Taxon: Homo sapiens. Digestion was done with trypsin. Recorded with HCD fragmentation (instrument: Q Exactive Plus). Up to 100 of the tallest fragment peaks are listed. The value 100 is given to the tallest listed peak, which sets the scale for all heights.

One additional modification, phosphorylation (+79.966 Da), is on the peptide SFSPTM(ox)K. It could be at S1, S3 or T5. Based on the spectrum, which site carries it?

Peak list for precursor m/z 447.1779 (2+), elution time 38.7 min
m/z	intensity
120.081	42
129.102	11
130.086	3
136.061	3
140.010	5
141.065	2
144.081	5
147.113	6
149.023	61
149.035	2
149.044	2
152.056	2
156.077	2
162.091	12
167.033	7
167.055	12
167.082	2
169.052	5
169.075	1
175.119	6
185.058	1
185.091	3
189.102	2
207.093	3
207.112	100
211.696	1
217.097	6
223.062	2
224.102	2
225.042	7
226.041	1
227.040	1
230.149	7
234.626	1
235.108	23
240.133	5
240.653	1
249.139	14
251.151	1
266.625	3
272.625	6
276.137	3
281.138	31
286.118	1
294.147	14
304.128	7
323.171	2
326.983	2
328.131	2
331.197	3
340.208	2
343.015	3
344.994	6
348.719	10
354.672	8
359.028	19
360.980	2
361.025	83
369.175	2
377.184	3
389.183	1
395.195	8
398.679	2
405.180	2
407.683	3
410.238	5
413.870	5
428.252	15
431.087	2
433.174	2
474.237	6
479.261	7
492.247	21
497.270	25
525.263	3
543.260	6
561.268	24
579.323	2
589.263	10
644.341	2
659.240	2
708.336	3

The location is S3: SFS(ph)PTM(ox)K. Agreement with b(2) at 235.108 and y(5) at 659.240 is found for S3 but not for S1. There is a fit between y(3) at 395.195 and y(4) at 492.247 and S3, and none between y(3) at 395.195 and y(4) at 492.247 and T5.

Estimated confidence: very strong, 99%
Peak labels: y(1) at 147.11; y(2) at 294.15; y(3) at 395.20; y(4) at 492.25; y(5) at 659.24; b(2) at 235.11; y(1)-18 at 129.10; y(1)-17 at 130.09; y(2)-64 at 230.15; y(2)-18 at 276.14; y(3)-64 at 331.20; y(3)-18 at 377.18; y(4)-64 at 428.25; y(4)-18 at 474.24; y(5)-98 at 561.27; y(5)-98^2+ at 281.14; y(6)-98 at 708.34; y(6)-98^2+ at 354.67; b(2)-18 at 217.10; b(3)-98 at 304.13; a(2) at 207.11; F immonium at 120.08